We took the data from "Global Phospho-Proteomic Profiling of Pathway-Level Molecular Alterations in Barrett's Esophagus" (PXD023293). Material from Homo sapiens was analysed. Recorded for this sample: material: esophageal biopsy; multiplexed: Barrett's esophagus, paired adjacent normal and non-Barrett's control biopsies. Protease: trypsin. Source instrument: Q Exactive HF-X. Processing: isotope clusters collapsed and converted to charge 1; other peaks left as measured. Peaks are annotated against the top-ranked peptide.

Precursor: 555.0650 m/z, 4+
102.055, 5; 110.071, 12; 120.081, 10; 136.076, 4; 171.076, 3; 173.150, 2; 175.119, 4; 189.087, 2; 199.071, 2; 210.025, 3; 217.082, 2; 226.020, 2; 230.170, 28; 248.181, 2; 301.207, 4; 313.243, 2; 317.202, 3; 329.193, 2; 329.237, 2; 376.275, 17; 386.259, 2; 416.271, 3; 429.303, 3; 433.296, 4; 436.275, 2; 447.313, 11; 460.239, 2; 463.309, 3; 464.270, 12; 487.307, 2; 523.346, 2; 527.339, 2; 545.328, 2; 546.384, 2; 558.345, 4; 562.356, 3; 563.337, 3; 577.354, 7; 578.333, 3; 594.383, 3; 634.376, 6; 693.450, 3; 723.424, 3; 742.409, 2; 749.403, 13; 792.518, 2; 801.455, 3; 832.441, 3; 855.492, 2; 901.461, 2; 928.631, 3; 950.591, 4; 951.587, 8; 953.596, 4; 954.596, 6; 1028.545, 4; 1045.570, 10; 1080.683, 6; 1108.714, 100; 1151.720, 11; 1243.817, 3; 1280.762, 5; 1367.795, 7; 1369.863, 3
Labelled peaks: y1 = 376.275; y2 = 447.313; y3 = 594.383; y4 = 723.424; y5 = 1080.683; y6 = 1151.720; y7 = 1280.762; y8 = 1367.795; b1 = 301.207; b2 = 464.270; b3 = 577.354; b4 = 634.376; b5 = 749.403; y2-H2O = 429.303; b6-H2O = 832.441; a2 = 436.275; internal EAK(tmt) = 558.345; imm. E = 102.055; imm. F = 120.081; imm. Y = 136.076; whole tag = 230.170
Possible sequences:
1. (tmt)-AYLGDTSEAK(tmt)EFAK(tmt) (0.99)
Modifications: a TMT 6/10/11-plex tag on the N-terminus, a TMT 6/10/11-plex tag on K10 and a TMT 6/10/11-plex tag on K14
Calculated monoisotopic mass: 2216.2297 Da
Error: +0.5 ppm
Share of listed intensity explained: 41%
Bond coverage: 13 of 13
Source protein: GRB10-interacting GYF protein 2 (GIGYF2, Q6Y7W6)
Taxon: Homo sapiens
Neutral mass: 2216.231 Da
Stretches of unproven order: none